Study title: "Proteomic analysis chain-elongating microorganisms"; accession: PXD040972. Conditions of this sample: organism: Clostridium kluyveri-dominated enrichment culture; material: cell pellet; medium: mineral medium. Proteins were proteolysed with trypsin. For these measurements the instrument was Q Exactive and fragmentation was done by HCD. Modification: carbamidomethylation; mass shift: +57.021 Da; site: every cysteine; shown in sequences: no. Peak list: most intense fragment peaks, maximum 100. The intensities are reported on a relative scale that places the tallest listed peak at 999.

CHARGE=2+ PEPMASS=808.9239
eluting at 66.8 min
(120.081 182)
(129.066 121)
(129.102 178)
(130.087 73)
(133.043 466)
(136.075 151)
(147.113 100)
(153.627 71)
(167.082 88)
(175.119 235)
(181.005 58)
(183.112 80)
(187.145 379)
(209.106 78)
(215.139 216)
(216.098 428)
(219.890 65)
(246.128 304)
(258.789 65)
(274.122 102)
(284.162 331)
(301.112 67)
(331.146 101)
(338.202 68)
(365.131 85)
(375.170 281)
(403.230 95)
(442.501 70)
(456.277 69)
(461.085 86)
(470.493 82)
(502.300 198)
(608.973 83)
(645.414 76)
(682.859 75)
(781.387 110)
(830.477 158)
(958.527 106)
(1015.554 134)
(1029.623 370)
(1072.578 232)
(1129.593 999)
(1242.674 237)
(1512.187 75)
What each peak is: 175.119: y1 +R | 403.230: y3 +VE | 502.300: y4 +V | 830.477: y8 | 958.527: y9 +Q | 1015.554: y10 +G | 1072.578: y11 +G | 1129.593: y12 +G | 1242.674: y13 +I | 215.139: b2 +TL | 375.170: b3 +C | 187.145: a2 | 246.128: internal LC-CO | 274.122: internal LC | 331.146: internal CIG | 133.043: C(cam) immonium
First choice: TLCIGGGQGTAVVVER 99%
Modified residues: only the fixed ones | Theoretical neutral mass: 1615.8352 Da | Mass error: -1.2 ppm | Explained intensity: 56% | Cleavages seen: 10 of 15 | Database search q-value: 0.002